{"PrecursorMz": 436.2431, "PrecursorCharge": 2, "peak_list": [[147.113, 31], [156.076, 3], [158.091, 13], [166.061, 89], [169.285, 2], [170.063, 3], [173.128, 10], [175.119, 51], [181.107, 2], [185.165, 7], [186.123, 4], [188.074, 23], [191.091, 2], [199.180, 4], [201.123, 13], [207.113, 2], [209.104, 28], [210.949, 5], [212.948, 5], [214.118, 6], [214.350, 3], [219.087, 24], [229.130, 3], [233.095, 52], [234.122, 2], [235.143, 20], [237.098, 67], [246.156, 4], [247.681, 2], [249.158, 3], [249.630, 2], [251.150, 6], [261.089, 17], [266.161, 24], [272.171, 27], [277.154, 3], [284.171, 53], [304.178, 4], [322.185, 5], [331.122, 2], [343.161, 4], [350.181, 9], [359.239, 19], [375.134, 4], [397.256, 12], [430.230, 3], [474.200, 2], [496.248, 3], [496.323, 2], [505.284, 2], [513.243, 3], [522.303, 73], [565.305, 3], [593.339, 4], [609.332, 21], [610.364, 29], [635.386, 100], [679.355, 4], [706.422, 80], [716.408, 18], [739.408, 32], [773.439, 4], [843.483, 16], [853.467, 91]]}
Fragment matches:
158.091	y1-NH3
166.061	b1
175.119	y1
209.104	a2
219.087	b2-H2O
229.130	y2-NH3
237.098	b2
246.156	y2
249.158	internal LY-CO
277.154	internal LY
322.185	a3
350.181	b3
359.239	y3
513.243	b4
522.303	y4
635.386	y5
679.355	b6-H2O
706.422	y6
Best hit: [Formyl]-HALYLAR (90%)
Mods: formylation on the N-terminus
Theoretical neutral mass: 870.4712 Da
Error: +0.5 ppm
Share of listed intensity explained: 50%
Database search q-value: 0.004
Species: Caenorhabditis elegans
Order not fixed by the main ion series: none

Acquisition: In terms of species, the sample is from Caenorhabditis elegans. Sample conditions: material: whole worm lysate, RNA bait pulldown; time: gravid adult; medium: NGM plates with E. coli HB101. For digestion, trypsin was used. Acquisition instrument: Q Exactive. Peaks come from MaxQuant's processed lists, in which most multiply charged fragments are given as 1+.